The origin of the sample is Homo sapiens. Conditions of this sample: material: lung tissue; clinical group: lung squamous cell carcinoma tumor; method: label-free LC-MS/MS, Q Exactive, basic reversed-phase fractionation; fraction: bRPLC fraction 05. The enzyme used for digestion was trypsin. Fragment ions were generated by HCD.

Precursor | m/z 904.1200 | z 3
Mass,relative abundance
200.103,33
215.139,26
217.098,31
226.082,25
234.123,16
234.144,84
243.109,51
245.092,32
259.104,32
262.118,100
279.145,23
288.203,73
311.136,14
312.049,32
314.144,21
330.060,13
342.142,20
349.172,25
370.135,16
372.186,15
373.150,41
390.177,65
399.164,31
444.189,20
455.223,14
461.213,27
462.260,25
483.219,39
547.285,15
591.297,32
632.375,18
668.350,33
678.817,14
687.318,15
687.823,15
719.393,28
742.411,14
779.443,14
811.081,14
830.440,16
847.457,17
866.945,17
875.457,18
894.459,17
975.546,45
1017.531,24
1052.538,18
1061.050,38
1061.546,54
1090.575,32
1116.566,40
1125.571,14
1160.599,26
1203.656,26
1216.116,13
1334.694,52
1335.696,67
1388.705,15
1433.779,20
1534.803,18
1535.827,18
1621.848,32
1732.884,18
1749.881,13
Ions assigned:
234.144  y2
349.172  y3
462.260  y4
591.297  y5
719.393  y6
847.457  y7
975.546  y8
1090.575  y9
1203.656  y10
1334.694  y11
1433.779  y12
1534.803  y13
1621.848  y14
875.457  y15++
1017.531  y18++
1061.050  y19++
1160.599  y21++
262.118  b2
390.177  b3
461.213  b4
1732.884  y15-NH3
866.945  y15-NH3++
1052.538  y19-NH3++
1116.566  y20-NH3++
1216.116  y22-NH3++
245.092  b2-NH3
373.150  b3-NH3
444.189  b4-NH3
234.123  a2
200.103  int. QA
243.109  int. NQ
259.104  int. SGN
314.144  int. NQA
372.186  int. DKQ
1061.546  y19++ isotope
1335.696  y11 isotope
Peptide: FNQAQSGNIQSTVMLDKQKELDSK as its M+1 isotope
Posterior probability: 80%
Other possibilities: FNQAQ[Deamidated]SGNIQSTVMLDKQKELDSK (5%)
Source protein: Signal transducer and activator of transcription 1-alpha/beta (STAT1, P42224) | Location: 122-145 | Observed mass: 2709.338 Da (M+1 peak)